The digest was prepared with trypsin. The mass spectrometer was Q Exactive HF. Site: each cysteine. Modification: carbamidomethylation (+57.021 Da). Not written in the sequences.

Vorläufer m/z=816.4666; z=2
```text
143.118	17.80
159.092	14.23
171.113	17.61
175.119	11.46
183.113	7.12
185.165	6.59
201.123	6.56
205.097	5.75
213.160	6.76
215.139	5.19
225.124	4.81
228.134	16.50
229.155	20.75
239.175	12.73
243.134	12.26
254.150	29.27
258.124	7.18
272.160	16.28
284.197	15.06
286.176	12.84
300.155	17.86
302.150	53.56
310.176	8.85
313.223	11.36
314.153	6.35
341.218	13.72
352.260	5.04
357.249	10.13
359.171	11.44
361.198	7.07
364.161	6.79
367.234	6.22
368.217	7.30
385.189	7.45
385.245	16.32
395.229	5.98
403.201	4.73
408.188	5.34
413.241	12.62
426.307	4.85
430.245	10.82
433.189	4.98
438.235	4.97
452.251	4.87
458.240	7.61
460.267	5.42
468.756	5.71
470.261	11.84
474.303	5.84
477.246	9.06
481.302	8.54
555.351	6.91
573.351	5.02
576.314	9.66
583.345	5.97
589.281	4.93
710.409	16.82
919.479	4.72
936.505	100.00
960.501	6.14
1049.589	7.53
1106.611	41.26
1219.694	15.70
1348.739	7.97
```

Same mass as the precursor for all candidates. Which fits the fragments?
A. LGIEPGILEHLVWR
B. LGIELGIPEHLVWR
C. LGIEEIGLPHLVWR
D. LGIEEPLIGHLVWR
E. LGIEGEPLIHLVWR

Candidate B: LGIELGIPEHLVWR. Ion matches (b and y): 10 for A, 15 for B, 10 for C, 10 for D and 11 for E.

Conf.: 99%
Ion assignments: 143.12 = a2; 159.09 = imm(W); 171.11 = b2; 175.12 = y1; 185.17 = internal-LV-28; 213.16 = internal-LV; 215.14 = internal-IE-28; 225.12 = internal-IE-18; 243.13 = internal-IE; 284.20 = b3; 300.16 = internal-GIE; 361.20 = y2; 364.16 = internal-PEH; 385.25 = a4; 395.23 = b4-18; 413.24 = b4; 460.27 = y3; 468.76 = y7(2+); 477.25 = internal-IPEH; 555.35 = a6; 573.35 = y4; 576.31 = internal-PEHLV; 583.35 = b6; 710.41 = y5; 919.48 = y7-17; 936.51 = y7; 1049.59 = y8; 1106.61 = y9; 1219.69 = y10; 1348.74 = y11